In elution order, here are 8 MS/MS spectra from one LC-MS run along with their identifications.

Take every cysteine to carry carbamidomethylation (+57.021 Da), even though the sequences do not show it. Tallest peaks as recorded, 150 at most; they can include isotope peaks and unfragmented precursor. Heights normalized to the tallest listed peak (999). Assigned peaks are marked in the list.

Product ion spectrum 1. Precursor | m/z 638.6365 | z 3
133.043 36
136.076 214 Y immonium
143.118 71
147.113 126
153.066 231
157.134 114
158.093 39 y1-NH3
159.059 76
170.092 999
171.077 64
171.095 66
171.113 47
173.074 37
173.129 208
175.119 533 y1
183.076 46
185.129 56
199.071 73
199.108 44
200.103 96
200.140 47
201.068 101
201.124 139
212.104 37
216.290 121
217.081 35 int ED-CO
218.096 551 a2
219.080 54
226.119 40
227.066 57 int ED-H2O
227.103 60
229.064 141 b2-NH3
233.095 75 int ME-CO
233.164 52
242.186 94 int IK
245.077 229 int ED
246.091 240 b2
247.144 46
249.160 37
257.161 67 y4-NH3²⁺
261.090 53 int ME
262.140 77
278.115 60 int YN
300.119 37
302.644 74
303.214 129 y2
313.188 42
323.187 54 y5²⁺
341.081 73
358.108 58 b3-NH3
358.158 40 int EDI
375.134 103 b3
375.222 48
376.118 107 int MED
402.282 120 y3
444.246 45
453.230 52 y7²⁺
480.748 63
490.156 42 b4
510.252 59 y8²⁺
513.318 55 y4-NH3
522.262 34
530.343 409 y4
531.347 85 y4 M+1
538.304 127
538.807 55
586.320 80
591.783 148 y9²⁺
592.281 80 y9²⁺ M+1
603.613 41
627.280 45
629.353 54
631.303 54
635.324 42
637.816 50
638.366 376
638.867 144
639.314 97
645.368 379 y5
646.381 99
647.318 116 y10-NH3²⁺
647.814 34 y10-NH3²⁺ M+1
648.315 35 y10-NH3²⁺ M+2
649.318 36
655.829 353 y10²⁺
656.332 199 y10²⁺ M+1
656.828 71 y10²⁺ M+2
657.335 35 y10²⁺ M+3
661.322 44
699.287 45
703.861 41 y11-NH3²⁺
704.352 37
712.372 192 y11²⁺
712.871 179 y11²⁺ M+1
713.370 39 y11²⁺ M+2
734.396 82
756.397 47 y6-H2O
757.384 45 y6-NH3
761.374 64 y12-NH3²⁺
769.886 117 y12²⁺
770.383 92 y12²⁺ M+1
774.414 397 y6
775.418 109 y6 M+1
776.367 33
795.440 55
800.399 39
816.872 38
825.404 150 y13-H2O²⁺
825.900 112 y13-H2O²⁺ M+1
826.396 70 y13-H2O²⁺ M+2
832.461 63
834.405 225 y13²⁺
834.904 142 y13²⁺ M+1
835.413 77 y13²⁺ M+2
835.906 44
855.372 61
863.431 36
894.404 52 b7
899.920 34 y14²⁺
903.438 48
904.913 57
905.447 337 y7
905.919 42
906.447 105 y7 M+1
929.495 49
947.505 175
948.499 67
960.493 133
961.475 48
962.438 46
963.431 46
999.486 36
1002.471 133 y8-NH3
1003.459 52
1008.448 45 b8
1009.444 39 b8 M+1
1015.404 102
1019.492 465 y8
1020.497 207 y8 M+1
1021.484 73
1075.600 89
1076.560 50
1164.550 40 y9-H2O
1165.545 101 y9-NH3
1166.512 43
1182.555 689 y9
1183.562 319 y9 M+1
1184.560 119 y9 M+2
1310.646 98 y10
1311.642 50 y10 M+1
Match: NMEDIKYNMEDQVKR picked at isotope +1
P(correct): 0.99
Molecular formula: C79H129N23O28S2
Neutral mass: 1912.888 Da (M+1 peak)

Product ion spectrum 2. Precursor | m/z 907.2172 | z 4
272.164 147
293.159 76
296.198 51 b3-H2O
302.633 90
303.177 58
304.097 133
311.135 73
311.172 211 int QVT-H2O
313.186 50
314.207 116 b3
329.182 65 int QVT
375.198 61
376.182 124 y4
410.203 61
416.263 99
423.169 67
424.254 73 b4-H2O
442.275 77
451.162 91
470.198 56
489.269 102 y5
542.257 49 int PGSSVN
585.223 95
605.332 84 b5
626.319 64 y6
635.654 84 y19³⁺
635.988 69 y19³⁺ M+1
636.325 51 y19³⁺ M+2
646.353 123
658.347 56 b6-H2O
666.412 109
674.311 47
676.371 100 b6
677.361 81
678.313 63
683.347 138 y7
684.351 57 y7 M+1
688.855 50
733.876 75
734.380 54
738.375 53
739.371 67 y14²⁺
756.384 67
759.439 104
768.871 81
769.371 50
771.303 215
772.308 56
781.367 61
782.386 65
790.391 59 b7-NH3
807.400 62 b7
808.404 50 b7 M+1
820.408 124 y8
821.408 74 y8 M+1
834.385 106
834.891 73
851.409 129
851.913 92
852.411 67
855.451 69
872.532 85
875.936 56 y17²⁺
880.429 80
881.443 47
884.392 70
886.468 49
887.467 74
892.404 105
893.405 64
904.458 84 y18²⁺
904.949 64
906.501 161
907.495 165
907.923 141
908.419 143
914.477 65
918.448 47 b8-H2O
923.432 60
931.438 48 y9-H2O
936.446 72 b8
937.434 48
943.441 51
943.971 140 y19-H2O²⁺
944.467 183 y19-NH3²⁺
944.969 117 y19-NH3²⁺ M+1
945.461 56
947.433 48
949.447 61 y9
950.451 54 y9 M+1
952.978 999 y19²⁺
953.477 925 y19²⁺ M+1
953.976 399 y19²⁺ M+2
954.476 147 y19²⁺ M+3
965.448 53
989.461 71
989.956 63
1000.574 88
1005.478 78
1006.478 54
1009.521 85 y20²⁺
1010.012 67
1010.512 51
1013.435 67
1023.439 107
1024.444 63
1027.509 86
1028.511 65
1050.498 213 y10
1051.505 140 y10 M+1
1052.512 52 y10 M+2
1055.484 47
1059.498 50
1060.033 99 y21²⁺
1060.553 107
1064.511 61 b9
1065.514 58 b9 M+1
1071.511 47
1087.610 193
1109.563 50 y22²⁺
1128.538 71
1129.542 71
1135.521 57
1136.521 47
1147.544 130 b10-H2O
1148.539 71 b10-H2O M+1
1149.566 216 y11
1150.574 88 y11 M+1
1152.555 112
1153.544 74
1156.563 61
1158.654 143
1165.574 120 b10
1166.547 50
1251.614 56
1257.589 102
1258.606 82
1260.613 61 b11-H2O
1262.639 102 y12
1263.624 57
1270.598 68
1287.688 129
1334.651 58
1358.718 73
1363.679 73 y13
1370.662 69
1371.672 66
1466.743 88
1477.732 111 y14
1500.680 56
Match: SLLQYAMEQTIQVTLPGSSVNTLVTEHGHLGDGK picked at isotope +2
P(correct): 0.98
Molecular formula: C157H255N43O53S
Neutral mass: 3624.840 Da (M+2 peak)

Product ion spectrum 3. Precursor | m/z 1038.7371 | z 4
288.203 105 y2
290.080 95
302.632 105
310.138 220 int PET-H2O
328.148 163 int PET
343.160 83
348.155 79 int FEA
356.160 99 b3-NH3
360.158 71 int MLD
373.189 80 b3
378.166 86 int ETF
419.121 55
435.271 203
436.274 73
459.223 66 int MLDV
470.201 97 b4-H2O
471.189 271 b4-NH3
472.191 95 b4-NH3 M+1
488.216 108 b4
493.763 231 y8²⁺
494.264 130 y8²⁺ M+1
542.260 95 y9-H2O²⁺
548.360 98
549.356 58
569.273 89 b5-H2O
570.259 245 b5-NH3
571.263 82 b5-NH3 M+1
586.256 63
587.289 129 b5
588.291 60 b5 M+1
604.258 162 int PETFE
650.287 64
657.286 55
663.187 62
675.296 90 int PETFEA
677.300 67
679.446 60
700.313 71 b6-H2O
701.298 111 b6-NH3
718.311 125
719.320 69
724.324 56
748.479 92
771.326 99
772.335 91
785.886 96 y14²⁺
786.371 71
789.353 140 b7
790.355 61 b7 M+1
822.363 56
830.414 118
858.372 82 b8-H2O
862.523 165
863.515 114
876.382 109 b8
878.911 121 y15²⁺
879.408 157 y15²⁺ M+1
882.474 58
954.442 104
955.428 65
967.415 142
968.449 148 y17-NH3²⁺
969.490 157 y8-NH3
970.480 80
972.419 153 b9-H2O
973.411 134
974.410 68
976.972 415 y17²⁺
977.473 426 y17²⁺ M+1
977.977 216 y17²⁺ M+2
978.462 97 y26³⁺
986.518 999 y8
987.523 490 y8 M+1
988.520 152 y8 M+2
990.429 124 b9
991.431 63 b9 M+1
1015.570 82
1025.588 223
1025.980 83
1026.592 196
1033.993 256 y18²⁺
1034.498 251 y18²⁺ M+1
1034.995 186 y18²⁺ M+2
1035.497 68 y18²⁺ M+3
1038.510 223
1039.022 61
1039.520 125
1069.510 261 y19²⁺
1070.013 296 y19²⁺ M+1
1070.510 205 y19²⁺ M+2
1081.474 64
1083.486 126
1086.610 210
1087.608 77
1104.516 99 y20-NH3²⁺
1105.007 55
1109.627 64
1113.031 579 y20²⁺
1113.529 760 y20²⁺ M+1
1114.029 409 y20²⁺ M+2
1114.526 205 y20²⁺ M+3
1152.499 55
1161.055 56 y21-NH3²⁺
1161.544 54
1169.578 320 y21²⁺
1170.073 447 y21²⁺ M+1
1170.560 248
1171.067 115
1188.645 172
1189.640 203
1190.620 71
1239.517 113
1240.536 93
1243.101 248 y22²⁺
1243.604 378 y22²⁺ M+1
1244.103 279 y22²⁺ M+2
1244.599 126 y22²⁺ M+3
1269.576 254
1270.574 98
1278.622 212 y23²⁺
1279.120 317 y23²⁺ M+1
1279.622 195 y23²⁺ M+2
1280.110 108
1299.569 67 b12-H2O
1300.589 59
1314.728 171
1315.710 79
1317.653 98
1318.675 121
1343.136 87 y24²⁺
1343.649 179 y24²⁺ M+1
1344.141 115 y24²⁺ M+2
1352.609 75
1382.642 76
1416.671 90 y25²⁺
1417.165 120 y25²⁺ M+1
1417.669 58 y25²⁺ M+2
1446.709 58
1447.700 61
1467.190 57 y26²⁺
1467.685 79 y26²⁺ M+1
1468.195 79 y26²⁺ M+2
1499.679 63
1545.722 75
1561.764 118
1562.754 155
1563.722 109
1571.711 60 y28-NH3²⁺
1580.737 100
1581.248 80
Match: QMLDVMASNPETFEAFLSANPVWSSASHDPAMRENLR picked at isotope +3
P(correct): 0.98
Molecular formula: C179H274N50O58S3
Neutral mass: 4150.919 Da (M+3 peak)

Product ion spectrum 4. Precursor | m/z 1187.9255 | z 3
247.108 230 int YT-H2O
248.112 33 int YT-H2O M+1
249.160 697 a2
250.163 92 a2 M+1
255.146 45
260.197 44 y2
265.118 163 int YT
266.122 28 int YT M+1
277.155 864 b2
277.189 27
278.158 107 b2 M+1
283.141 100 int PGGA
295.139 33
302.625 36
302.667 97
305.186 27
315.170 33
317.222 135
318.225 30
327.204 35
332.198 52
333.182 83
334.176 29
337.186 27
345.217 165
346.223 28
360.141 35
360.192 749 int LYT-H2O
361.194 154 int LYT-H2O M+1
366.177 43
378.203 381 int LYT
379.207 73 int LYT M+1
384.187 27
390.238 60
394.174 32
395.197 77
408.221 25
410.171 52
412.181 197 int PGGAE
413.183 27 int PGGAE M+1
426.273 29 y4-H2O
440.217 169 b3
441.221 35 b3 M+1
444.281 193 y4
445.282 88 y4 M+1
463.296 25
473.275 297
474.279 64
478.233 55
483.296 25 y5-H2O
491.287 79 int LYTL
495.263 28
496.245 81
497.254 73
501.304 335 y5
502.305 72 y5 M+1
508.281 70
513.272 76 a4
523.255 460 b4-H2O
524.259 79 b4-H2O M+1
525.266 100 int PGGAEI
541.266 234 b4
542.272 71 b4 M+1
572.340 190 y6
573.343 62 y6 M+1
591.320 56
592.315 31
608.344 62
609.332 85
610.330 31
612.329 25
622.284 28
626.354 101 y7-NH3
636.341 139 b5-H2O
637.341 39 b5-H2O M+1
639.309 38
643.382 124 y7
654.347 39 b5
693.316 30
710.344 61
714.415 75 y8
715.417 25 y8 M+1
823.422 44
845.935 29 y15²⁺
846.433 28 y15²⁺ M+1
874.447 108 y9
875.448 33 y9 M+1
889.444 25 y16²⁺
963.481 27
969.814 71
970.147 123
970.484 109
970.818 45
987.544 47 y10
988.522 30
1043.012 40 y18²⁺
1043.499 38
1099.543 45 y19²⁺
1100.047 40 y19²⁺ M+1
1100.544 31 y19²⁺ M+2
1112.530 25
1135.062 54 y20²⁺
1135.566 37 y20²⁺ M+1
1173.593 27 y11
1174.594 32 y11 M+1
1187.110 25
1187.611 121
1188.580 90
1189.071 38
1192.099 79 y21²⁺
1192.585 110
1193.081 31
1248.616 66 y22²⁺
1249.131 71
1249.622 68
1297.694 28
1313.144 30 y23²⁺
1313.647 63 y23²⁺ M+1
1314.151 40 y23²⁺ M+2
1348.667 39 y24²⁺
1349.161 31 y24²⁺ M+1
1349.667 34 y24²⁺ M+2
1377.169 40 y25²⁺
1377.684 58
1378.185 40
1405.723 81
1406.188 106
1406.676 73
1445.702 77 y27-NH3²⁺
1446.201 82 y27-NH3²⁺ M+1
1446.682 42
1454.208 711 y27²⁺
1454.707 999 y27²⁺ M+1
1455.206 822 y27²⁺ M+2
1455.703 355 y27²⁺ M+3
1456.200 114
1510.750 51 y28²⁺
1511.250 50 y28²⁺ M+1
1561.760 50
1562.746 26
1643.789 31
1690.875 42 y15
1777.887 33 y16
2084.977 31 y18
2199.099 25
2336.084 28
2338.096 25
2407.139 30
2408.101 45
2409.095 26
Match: YLYTLPGGAEINALCFSPTRYWLCAAAGPSIK picked at isotope +1
P(correct): 0.99
Molecular formula: C164H246N40O45S2
Neutral mass: 3560.755 Da (M+1 peak)

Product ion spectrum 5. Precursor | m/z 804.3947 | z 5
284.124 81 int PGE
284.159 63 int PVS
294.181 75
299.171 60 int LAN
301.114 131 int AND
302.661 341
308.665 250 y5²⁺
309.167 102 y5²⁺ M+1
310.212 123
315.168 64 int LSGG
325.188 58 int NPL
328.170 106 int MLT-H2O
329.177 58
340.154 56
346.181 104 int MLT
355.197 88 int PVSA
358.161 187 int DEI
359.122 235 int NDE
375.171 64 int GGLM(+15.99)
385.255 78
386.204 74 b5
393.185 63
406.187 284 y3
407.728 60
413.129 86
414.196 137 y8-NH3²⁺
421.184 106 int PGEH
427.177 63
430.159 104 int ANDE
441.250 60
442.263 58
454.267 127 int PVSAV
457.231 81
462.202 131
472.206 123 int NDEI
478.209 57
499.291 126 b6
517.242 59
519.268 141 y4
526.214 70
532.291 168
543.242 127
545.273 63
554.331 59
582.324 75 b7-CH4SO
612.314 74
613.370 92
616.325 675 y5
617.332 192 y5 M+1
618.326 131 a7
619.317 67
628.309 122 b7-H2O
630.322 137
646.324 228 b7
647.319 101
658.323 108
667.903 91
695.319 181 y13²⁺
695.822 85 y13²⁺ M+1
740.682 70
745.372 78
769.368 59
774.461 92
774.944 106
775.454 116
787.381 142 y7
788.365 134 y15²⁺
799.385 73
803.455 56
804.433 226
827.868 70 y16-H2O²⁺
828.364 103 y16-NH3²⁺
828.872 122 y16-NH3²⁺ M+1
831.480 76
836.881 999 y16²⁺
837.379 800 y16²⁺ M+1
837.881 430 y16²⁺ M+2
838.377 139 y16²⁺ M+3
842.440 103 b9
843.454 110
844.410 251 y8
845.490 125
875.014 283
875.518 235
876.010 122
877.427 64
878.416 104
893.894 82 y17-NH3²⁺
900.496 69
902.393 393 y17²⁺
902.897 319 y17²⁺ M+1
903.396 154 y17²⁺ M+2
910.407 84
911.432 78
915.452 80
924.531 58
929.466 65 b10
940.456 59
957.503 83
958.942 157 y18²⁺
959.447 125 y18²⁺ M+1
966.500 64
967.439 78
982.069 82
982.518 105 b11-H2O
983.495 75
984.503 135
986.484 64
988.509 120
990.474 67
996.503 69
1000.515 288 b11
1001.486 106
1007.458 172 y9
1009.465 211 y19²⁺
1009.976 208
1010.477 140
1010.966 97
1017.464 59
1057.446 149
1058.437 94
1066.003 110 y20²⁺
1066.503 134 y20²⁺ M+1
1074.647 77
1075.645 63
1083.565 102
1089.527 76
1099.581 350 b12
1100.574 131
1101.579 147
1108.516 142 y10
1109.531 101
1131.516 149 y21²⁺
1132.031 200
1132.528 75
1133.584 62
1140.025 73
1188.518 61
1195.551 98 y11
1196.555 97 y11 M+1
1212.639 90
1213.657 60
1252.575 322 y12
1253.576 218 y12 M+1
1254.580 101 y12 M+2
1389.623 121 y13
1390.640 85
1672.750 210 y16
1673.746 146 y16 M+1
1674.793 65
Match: ALSGGLM(+15.99)PVSAVLANDEIMLTIMPGEHGSTYGGNPLACR picked at isotope +2
P(correct): 0.95
Close rivals: ALSGGLM(+15.99)PVSAVLAN(+0.98)DEIMLTIMPGEHGSTYGGNPLACR picked at isotope +1 - 0.05
Either deamidation, or the instrument picked a heavier isotope.
Molecular formula: C171H279N47O56S4
Neutral mass: 4016.937 Da (M+2 peak)

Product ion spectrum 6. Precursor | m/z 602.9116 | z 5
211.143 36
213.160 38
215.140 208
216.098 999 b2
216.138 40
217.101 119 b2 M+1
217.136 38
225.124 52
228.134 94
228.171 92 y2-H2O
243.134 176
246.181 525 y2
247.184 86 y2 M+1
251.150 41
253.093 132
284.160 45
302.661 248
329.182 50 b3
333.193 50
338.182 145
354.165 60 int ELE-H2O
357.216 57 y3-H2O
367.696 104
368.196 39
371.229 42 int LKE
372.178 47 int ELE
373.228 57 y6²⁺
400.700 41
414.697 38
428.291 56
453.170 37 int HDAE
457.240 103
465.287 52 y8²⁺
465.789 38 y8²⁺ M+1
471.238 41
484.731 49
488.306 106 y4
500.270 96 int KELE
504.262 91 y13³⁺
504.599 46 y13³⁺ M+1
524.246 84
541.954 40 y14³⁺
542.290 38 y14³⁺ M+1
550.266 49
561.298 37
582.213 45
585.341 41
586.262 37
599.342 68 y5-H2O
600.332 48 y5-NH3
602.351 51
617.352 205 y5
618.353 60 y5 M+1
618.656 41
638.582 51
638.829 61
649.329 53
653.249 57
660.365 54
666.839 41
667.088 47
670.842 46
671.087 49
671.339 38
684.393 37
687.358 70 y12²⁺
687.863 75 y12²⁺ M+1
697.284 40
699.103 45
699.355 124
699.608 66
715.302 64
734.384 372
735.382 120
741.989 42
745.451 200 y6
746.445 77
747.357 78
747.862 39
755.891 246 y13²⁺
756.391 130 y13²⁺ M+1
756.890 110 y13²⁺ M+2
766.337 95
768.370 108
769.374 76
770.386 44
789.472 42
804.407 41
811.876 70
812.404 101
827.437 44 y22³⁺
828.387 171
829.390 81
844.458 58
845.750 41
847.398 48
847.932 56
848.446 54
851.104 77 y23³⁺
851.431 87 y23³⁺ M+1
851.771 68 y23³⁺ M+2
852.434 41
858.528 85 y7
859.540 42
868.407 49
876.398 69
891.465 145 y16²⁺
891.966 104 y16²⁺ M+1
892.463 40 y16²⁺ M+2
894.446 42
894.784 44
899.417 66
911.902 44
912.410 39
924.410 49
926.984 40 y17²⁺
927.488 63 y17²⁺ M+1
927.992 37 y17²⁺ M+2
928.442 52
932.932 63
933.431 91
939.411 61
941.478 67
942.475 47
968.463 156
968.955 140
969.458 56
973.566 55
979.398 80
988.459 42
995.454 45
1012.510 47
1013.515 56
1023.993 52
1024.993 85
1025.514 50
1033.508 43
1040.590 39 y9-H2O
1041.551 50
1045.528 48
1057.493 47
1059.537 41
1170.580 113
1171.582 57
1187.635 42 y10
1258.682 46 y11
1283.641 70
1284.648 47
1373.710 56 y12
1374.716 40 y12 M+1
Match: SQLEAERDNLASALHDAEEALKELEVK picked at isotope +2
P(correct): 0.95
Molecular formula: C127H210N36O48
Neutral mass: 3009.522 Da (M+2 peak)

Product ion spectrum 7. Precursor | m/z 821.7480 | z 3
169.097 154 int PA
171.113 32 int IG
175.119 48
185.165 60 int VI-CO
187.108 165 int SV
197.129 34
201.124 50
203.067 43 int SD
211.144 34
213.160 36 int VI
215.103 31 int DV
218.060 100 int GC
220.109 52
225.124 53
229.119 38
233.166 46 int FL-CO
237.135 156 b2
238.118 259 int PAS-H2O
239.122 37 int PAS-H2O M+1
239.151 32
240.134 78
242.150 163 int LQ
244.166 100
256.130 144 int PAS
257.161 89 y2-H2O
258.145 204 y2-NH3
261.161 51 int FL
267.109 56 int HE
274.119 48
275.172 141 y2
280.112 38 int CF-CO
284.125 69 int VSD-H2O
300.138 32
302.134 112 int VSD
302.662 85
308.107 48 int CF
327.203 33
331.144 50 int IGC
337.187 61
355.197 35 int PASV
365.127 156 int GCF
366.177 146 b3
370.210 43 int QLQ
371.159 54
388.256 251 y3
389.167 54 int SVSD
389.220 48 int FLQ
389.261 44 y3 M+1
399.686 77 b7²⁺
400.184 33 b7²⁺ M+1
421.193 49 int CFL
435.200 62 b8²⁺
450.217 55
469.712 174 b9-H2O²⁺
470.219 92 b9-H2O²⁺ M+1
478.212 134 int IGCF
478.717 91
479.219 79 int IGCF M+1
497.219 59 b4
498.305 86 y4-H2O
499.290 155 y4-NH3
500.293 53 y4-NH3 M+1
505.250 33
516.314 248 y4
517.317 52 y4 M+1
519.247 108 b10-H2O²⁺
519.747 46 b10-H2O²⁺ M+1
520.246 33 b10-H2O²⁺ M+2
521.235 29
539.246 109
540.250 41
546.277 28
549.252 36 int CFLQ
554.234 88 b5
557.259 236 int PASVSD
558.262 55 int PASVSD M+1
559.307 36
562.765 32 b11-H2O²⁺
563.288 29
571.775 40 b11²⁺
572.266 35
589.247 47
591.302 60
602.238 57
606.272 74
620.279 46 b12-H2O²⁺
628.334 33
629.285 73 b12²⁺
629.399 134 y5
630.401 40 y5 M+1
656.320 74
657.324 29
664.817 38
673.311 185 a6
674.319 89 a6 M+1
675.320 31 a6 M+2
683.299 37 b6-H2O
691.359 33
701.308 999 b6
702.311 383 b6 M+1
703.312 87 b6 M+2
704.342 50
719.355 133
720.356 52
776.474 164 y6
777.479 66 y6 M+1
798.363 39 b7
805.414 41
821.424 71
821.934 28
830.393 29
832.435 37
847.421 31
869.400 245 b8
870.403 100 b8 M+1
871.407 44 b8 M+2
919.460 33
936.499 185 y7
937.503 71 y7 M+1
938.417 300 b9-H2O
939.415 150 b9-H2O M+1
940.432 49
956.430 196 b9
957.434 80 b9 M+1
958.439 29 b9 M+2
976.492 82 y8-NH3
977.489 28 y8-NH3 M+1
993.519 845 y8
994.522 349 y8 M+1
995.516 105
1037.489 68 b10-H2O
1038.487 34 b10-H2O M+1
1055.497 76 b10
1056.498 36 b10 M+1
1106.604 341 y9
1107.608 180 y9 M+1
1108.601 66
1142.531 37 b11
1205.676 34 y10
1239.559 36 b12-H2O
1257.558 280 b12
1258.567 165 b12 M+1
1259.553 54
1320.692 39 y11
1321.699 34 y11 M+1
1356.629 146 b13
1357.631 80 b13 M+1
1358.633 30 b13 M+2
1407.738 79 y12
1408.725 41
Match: VHEMGFPASVSDVIGCFLQLQK picked at isotope +1
P(correct): 0.99
Molecular formula: C110H172N28O32S2
Neutral mass: 2462.222 Da (M+1 peak)

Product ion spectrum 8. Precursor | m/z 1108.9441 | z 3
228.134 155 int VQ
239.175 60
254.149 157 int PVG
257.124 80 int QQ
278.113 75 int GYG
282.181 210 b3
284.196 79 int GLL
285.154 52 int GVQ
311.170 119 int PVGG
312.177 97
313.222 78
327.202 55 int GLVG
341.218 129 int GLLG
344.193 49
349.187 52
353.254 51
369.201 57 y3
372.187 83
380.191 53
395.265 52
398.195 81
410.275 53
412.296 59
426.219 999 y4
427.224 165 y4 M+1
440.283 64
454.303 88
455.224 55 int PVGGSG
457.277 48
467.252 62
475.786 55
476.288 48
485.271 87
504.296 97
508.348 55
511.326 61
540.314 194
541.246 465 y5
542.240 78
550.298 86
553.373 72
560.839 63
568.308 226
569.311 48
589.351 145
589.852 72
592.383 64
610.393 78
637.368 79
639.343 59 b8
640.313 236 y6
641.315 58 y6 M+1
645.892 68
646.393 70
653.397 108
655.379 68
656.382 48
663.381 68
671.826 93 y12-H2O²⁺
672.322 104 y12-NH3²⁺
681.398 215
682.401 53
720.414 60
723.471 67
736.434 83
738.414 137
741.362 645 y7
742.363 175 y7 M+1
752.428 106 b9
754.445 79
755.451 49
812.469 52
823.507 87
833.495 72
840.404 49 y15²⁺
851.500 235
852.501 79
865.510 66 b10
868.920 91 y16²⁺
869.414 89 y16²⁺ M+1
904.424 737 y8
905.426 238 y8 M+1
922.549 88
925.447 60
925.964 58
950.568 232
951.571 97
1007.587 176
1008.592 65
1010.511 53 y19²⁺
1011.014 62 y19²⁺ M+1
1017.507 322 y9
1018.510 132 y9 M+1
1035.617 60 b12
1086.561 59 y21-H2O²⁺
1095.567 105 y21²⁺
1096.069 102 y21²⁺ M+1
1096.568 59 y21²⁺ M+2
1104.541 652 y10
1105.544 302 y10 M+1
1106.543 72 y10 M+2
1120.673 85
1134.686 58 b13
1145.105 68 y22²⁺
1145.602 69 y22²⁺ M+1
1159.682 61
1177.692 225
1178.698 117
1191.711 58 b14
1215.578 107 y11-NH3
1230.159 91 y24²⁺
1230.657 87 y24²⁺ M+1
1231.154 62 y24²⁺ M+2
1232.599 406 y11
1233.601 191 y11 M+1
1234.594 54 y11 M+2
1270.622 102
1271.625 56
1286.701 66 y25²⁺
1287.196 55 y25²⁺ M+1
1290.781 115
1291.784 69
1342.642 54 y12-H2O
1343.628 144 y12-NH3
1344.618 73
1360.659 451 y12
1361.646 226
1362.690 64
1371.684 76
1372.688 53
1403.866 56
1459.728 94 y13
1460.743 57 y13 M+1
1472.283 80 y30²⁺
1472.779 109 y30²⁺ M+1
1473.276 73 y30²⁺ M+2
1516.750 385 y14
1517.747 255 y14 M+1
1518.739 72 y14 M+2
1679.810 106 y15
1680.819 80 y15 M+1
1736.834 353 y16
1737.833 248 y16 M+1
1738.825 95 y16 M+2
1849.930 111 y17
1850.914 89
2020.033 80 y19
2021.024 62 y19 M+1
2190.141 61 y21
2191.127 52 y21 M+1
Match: LAPVGGSGLLGLVGLGLLGYGVQQSLYTVDGGHR picked at isotope +1
P(correct): 0.99
Molecular formula: C150H243N41O44
Neutral mass: 3323.810 Da (M+1 peak)

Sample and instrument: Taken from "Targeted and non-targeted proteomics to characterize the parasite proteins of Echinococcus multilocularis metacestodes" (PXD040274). This one is from Echinococcus multilocularis. The study characterises the proteome of in vitro grown Echinococcus multilocularis metacestodes, comparing vesicle tissue, vesicle fluid and conditioned culture medium, plus vesicle fluid from infected mice, and uses targeted proteomics to follow uptake of HA-tagged antigen B subunits. Vesicle tissue lysed in 8 M urea, reduced, alkylated, short SDS-PAGE, lane cut into five slices, in-gel trypsin digestion; nanoLC C18 40-min gradient on Q Exactive, data-dependent top-10 label-free acquisition. The sample: material: metacestode vesicle tissue; method: nanoLC C18, Q Exactive, data-dependent label-free. Digestion: trypsin. Note that fragmentation was by HCD.